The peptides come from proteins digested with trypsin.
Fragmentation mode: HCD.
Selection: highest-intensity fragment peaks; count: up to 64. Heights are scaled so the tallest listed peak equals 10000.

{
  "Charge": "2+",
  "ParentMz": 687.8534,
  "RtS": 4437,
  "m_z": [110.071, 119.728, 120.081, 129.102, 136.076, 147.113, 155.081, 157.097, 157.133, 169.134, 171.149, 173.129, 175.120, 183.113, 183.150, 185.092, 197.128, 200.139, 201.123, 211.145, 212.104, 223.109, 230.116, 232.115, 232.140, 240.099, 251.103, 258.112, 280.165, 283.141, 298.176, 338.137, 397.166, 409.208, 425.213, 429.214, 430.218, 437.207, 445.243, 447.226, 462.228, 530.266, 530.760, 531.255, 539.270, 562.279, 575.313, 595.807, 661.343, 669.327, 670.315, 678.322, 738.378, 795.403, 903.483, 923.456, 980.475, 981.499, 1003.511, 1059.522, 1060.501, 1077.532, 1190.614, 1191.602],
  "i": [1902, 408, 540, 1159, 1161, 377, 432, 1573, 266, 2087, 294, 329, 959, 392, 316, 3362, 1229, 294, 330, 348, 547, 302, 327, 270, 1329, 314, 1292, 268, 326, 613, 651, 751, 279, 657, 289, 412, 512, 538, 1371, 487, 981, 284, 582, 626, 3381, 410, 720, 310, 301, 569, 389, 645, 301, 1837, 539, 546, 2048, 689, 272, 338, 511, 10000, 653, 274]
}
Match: SPIPGQGYLGTER
Conf.: near certain
Molecular formula: C60H95N17O20 | Monoisotopic mass: 1373.6939 Da | Cleavages seen: 9 of 12 | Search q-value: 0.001
What each peak is:
- imm Y, 136.076
- int(PG), 155.081
- a(2), 157.097
- y(1), 175.120
- int(PI-CO), 183.150
- b(2), 185.092
- int(PI), 211.145
- b(3)-H2O, 280.165
- int(PGQ), 283.141
- b(3), 298.176
- y(4), 462.228
- y(10)-H2O 2+, 530.266
- y(10)-NH3 2+, 530.760
- y(10) 2+, 539.270
- y(5), 575.313
- y(11) 2+, 595.807
- y(6), 738.378
- y(7), 795.403
- y(8), 923.456
- y(9), 980.475
- y(10)-H2O, 1059.522
- y(10)-NH3, 1060.501
- y(10), 1077.532
- y(11), 1190.614